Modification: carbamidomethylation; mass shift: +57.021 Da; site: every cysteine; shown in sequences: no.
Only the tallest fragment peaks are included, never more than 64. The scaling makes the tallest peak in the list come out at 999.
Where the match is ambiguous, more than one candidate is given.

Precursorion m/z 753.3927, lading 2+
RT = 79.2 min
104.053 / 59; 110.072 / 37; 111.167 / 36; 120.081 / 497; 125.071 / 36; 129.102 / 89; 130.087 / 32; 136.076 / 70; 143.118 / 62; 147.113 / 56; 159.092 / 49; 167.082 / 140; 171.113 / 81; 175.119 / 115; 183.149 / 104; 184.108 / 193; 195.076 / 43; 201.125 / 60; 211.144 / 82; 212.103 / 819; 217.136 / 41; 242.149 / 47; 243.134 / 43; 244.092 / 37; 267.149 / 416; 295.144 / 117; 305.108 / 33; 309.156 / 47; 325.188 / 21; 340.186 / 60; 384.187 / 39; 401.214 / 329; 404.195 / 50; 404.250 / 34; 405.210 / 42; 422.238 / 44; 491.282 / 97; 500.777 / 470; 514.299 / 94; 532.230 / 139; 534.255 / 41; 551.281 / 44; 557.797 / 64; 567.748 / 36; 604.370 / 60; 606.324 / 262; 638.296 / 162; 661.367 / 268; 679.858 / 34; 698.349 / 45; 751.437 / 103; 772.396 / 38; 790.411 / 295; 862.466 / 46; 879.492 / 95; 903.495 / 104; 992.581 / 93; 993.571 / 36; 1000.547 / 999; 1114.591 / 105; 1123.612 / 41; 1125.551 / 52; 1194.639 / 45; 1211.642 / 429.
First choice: FFPNPLEFIPER - confident, 99%
Chemical formula: C74H104N16O18
Calculated mass: 1504.7715 Da
Share of listed intensity explained: 74%
Bond coverage: 10 of 11
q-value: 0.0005
Protein: Cytochrome P450 (PSYICH_LOCUS8991, A0A9P0CV97)
Protein positions: 411-422
Neutral mass: 1504.771 Da
Order not shown by the fragments: P10-E11
Peaks accounted for: 120.081 -> immonium F, 175.119 -> y1, 183.149 -> int PL-CO, 184.108 -> int PN-CO, 211.144 -> int PL, 212.103 -> int PN, 243.134 -> int LE, 267.149 -> a2, 295.144 -> b2, 309.156 -> int PNP, 325.188 -> int NPL, 340.186 -> int PLE, 384.187 -> y3-NH3, 401.214 -> y3, 422.238 -> int PNPL, 500.777 -> y8++, 514.299 -> y4, 551.281 -> int PNPLE, 557.797 -> y9++, 606.324 -> y10++, 661.367 -> y5, 679.858 -> y11++, 698.349 -> int PNPLEF, 772.396 -> y6-H2O, 790.411 -> y6, 903.495 -> y7, 1000.547 -> y8, 1114.591 -> y9, 1211.642 -> y10

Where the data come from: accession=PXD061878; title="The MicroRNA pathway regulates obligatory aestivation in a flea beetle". The sample is from Psylliodes chrysocephalus. The sample: material: whole body, adult females (pool of 4). The digestion used trypsin. Note that the data were acquired on Q Exactive with HCD fragmentation.